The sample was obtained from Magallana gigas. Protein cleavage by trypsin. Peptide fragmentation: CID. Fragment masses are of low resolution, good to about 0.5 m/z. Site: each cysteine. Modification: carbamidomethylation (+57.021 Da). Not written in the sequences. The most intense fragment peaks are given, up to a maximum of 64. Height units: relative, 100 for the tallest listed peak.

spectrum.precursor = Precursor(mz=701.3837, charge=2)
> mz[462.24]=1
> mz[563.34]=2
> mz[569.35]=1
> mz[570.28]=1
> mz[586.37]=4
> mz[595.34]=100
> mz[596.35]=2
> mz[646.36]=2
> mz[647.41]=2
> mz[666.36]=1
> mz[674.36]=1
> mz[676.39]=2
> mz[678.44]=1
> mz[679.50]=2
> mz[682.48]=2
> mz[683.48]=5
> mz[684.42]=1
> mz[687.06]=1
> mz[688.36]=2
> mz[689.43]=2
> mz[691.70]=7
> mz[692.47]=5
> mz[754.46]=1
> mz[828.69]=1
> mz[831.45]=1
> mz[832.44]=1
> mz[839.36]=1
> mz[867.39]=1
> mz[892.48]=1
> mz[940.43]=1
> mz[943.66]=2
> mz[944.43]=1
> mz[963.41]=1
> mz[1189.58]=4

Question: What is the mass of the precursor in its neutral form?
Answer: Evaluating 2 × (m/z − 1.00728) gives 1400.753 Da.

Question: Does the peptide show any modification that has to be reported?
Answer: No reportable modification.

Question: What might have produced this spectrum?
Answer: LVPEASEITTSVR [very high]

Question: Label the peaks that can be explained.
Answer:
586.37: y11-H2O^2+
595.34: y11^2+
676.39: y6
1189.58: y11

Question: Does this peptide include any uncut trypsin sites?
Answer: No.

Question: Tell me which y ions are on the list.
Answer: y6 and y11.

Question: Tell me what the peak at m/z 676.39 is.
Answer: Peak m/z 676.39 -> y6: the last 6 residues (ITTSVR), charge 1+.